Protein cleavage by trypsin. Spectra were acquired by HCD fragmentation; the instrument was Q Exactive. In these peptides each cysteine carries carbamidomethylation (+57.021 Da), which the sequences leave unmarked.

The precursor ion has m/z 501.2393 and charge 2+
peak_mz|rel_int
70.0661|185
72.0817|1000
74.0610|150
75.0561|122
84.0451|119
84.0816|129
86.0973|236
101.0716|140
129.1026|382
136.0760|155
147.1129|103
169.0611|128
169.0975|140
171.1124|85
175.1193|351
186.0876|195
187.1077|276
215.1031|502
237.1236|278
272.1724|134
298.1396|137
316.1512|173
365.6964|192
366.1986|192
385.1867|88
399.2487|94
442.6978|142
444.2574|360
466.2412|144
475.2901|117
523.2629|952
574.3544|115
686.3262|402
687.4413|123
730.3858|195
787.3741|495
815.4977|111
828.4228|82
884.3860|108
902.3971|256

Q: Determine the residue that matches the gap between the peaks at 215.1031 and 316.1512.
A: Spacing 101.0481 -> threonine (T), residue mass 101.0477.

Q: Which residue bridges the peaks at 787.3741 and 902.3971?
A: The distance between the peaks is 115.0230, which fits the residue mass of aspartate (D), 115.0269.

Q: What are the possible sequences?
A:
1. VDTYGGYAR (firm, 99%)

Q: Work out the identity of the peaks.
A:
72.0817	V immonium
523.2629	y5+
215.1031	b2+
787.3741	y7+
686.3262	y6+
175.1193	y1+
187.1077	a2+
902.3971	y8+
316.1512	b3+
136.0760	Y immonium
74.0610	T immonium
466.2412	y4+
442.6978	y8-H2O++
298.1396	b3-H2O+
884.3860	y8-H2O+
385.1867	y7-H2O++

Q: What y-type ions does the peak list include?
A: y1, y4, y5, y6, y7 and y8.

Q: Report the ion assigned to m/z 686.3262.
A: Assignment for m/z 686.3262: y6+, i.e. the last 6 residues (YGGYAR), charge 1+.